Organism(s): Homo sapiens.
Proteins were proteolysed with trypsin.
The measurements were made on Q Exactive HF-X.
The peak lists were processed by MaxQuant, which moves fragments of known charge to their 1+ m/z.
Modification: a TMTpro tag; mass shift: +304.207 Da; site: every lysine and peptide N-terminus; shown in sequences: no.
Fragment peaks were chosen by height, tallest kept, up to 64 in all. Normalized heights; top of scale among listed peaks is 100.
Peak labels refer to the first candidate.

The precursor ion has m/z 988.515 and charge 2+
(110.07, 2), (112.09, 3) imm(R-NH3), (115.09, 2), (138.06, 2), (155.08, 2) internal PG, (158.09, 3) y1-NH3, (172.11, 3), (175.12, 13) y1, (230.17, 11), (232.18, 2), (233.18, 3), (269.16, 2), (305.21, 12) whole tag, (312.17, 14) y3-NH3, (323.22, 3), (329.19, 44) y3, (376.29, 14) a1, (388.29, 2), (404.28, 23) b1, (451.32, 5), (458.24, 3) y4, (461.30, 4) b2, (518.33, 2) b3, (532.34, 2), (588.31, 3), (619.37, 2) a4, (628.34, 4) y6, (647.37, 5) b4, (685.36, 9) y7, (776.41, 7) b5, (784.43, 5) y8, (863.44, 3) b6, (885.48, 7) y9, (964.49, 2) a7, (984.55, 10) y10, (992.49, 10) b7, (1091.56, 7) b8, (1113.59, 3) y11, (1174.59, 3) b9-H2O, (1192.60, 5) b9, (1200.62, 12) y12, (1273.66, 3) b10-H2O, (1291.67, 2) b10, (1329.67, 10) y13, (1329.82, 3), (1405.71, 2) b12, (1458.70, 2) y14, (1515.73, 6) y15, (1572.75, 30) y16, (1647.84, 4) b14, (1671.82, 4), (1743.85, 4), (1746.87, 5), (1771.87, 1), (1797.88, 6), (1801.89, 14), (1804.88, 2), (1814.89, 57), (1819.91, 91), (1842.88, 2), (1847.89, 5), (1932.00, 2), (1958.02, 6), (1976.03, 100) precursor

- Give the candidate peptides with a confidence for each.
  VGGEESEVTVGGLEPGR [0.99]

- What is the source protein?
  Tenascin-X (TNXB, P22105), residues 2141 to 2157.

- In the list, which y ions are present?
  y1, y3, y4, y6, y7, y8, y9, y10, y11, y12, y13, y14, y15 and y16.

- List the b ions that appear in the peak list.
  b1, b2, b3, b4, b5, b6, b7, b8, b9, b10, b12 and b14.